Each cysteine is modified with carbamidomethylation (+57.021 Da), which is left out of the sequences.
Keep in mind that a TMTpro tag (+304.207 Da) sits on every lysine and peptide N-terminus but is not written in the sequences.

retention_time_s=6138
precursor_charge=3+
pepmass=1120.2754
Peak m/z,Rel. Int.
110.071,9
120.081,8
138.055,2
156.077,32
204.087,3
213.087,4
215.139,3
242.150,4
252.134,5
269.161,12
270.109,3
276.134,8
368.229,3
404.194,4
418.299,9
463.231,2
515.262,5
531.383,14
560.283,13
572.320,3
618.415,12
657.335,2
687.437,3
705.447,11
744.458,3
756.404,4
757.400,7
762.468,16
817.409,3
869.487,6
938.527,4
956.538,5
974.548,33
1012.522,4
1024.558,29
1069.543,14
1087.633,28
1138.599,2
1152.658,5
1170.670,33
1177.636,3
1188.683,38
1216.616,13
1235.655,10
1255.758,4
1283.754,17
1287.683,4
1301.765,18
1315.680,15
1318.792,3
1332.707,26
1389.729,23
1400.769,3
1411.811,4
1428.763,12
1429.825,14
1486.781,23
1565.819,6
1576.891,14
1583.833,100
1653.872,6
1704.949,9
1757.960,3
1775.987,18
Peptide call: LLSSGPDLTLQFQAPPGPPNPGLGQGFVLH (confident)
Chemical formula: C149[13C]7H241N37[15N]2O43
From protein: Seizure 6-like protein 2 (Sez6l2, A6I9J3)
Protein's organism: Rattus norvegicus
Observed mass: 3357.804 Da
Termini: one end was not made by the enzyme
Assignments:
110.07 → imm. H
120.08 → imm. F
156.08 → y1
213.09 → internal PD
215.14 → internal LT
242.15 → internal LQ
252.13 → internal PPG
269.16 → y2
270.11 → internal GPD
276.13 → internal QF
368.23 → y3
404.19 → internal QFQ
418.30 → b1
463.23 → internal PGPPN
531.38 → b2
560.28 → internal PPGPPN
572.32 → y5
618.42 → b3
687.44 → b4-H2O
705.45 → b4
744.46 → b5-H2O
757.40 → y7
762.47 → b5
956.54 → b7-H2O
974.55 → b7
1024.56 → y10
1087.63 → b8
1138.60 → y11
1170.67 → b9-H2O
1188.68 → b9
1235.66 → y12
1283.75 → b10-H2O
1301.77 → b10
1315.68 → y13-NH3
1332.71 → y13
1389.73 → y14
1411.81 → b11-H2O
1429.83 → b11
1486.78 → y15
1576.89 → b12
1583.83 → y16
1704.95 → b13
1775.99 → b14

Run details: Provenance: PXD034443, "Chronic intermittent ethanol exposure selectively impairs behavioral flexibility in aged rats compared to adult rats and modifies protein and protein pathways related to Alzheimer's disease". Species: Rattus norvegicus. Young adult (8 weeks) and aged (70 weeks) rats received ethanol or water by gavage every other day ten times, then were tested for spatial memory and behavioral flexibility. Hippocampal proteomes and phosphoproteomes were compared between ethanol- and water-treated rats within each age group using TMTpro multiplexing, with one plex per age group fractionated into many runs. The sample: material: hippocampus; time: aged (70 weeks old at start); tmt mix: ethanol gavage and water gavage rats; fraction: 13. Proteins were digested with trypsin. Recorded on Q Exactive HF.